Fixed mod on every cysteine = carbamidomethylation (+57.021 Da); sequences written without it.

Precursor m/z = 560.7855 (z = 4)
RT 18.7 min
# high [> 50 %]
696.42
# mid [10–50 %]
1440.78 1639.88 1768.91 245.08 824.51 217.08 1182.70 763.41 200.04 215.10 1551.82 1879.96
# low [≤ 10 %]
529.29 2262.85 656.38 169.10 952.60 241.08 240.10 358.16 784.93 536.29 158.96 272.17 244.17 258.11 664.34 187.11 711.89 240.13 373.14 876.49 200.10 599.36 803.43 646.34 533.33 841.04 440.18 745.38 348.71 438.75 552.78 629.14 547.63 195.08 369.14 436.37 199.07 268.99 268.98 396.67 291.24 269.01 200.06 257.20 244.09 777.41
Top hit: VDEQEAQEETEKKPAQKPR
Probability correct: 99%
Modifications: none; Elemental formula: C93H154N28O36; Calculated mass: 2239.1081 Da; Mass error: +2.2 ppm; Explained intensity: 72%; From protein: Transcription termination factor Rho (rho, A0A0B7H1W5); Measured neutral mass: 2239.113 Da
Fragment ions: 272.17 = y2+ +PR; 599.36 = y5+ +AQK; 696.42 = y6+ +P; 348.71 = y6++; 824.51 = y7+ +K; 952.60 = y8+ +K; 1182.70 = y10+ +TE; 656.38 = y11++ +E; 1440.78 = y12+ +E; 784.93 = y13++ +Q; 1639.88 = y14+ +A; 1768.91 = y15+ +E; 215.10 = b2+ +VD; 711.89 = y12-H2O++; 1551.82 = y13-NH3+; 1879.96 = y16-NH3+; 187.11 = a2+; 169.10 = internal PA; 200.10 = internal AQ; 217.08 = internal DE-CO; 240.10 = internal EQ-H2O; 245.08 = internal DE; 257.20 = internal KK; 258.11 = internal EQ; 373.14 = internal DEQ

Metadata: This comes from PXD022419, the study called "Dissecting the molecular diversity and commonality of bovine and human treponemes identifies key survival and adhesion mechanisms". Sample conditions: organism: Treponema phagedenis; material: cell pellet. The peptides come from proteins digested with trypsin. The mass spectrometer was Q Exactive.